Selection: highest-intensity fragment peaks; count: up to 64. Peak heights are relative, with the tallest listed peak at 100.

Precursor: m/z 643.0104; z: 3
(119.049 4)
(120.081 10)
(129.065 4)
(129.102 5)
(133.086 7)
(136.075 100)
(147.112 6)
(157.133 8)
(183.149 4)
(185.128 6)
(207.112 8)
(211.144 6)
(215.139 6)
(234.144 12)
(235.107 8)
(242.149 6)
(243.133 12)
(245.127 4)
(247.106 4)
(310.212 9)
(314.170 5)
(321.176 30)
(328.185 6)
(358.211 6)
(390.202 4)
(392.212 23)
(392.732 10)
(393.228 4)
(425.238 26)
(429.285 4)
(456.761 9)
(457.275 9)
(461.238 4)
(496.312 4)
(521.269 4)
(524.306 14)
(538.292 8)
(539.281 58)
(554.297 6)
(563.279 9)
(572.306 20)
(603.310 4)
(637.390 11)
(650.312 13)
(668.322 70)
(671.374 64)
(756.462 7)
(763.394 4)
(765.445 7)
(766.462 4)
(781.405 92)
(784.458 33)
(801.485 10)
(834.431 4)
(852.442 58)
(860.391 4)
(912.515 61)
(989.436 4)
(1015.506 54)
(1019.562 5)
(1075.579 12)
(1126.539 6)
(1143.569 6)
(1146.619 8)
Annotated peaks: 147.112 is y1 | 234.144 is y2 | 321.176 is y3 | 392.212 is y4 | 539.281 is y5 | 668.322 is y6 | 781.405 is y7 | 852.442 is y8 | 1015.506 is y9 | 1143.569 is y10 | 245.127 is b2 | 358.211 is b3 | 457.275 is b4 | 572.306 is b5 | 671.374 is b6 | 784.458 is b7 | 912.515 is b8 | 1075.579 is b9 | 1146.619 is b10 | 129.102 is y1-H2O | 521.269 is y5-H2O | 650.312 is y6-H2O | 763.394 is y7-H2O | 834.431 is y8-H2O | 1126.539 is y10-NH3 | 563.279 is y10-H2O 2+ | 554.297 is b5-H2O | 429.285 is a4 | 756.462 is a7 | 157.133 is int AL-CO | 183.149 is int PL-CO | 185.128 is int AL | 207.112 is int YA-CO | 211.144 is int PL | 215.139 is int LE-CO | 235.107 is int YA | 242.149 is int LQ | 243.133 is int LE | 310.212 is int PLV | 314.170 is int VDV | 328.185 is int LVD | 390.202 is int LEF | 425.238 is int PLVD | 461.238 is int ALEF | 524.306 is int PLVDV | 637.390 is int PLVDVL | 120.081 is immonium F | 136.075 is immonium Y
Top candidate: FPLVDVLQYALEFASSK [very high]
Monoisotopic mass: 1926.0139 Da | Precursor error: -2.3 ppm | Intensity explained: 91% | Residues whose order the peaks leave open: F1-P2

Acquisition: Organism of origin: Homo sapiens. Cleaved with trypsin. Fragmented using HCD.